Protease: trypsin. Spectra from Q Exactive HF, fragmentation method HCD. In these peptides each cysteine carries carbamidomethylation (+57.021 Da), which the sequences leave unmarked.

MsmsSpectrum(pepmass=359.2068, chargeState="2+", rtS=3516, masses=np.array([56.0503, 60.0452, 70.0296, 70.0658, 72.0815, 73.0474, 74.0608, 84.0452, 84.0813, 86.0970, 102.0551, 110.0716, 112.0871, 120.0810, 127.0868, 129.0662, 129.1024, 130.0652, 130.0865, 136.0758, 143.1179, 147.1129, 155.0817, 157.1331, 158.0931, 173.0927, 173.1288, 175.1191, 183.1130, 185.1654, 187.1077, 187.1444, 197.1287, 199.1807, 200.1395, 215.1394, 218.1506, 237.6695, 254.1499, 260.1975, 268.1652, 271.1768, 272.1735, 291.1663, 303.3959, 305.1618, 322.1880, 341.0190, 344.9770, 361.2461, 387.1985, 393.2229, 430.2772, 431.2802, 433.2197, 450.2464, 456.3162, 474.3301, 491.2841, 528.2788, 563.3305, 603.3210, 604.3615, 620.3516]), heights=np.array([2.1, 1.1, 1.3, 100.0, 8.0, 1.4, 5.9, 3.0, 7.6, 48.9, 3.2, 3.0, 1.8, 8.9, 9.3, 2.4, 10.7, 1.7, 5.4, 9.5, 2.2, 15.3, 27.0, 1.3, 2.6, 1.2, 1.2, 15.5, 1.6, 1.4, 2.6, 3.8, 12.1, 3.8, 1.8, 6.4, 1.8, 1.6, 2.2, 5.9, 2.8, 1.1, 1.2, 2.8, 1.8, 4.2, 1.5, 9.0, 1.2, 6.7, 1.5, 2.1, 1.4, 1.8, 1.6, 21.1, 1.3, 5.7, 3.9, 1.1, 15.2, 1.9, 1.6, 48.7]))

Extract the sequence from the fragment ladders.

At charge 2+, a precursor m/z of 359.2068 gives a neutral mass of 716.399 Da.

The y ladder begins at 19.018 (water plus a proton) and is read from the C-terminus:
y1 175.1191: +156.1013 = R
y2 322.1880: +147.0689 = F
y3 393.2229: +71.0349 = A
y4 450.2464: +57.0235 = G
y5 563.3305: +113.0841 = L/I
y6 620.3516: +57.0211 = G
Between the last y ion and the whole peptide (MH+): 97.05 = P

With a proton (1.007) as the starting point, the b ladder from the N-terminus reads:
b2 155.0817: +154.0744 = a gap (could be G + P, in either order)
b3 268.1652: +113.0835 = L/I

It matches PGLGAFR, which is 716.397 Da by calculation. The masses do not tell L from I, so that choice is not read from the ladders.

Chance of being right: 99%
Assignments: P immonium at 70.07, L/I immonium at 86.10, R-NH3 immonium at 112.09, F immonium at 120.08, a2+ at 127.09, int(GA) at 129.07, b2+ at 155.08, y1-NH3+ at 158.09, y1+ at 175.12, b3+ at 268.17, y2-NH3+ at 305.16, y2+ at 322.19, y3+ at 393.22, y4-NH3+ at 433.22, y4+ at 450.25, y5+ at 563.33, y6-NH3+ at 603.32, y6+ at 620.35